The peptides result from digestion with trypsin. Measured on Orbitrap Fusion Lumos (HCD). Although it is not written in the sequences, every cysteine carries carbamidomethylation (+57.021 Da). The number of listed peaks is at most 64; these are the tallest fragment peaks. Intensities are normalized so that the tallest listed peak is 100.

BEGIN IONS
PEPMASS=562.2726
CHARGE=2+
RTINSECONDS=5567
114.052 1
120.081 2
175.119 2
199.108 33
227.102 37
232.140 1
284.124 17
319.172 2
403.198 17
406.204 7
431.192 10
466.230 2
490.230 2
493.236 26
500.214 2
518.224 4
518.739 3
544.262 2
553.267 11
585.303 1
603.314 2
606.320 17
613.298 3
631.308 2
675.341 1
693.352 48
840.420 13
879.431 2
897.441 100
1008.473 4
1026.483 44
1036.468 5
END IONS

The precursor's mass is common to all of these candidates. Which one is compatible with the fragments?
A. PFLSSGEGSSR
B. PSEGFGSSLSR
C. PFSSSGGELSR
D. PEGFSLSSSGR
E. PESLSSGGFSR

Option D, PEGFSLSSSGR.

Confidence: 99%
Fragment assignments:
175.119	y1
232.140	y2
319.172	y3
406.204	y4
493.236	y5
606.320	y6
693.352	y7
840.420	y8
897.441	y9
1026.483	y10
227.102	b2
284.124	b3
431.192	b4
518.224	b5
631.308	b6
675.341	y7-H2O
879.431	y9-H2O
1008.473	y10-H2O
500.214	b5-H2O
613.298	b6-H2O
199.108	a2
403.198	a4
490.230	a5
603.314	a6
553.267	precursor-H2O(2+)
120.081	immonium F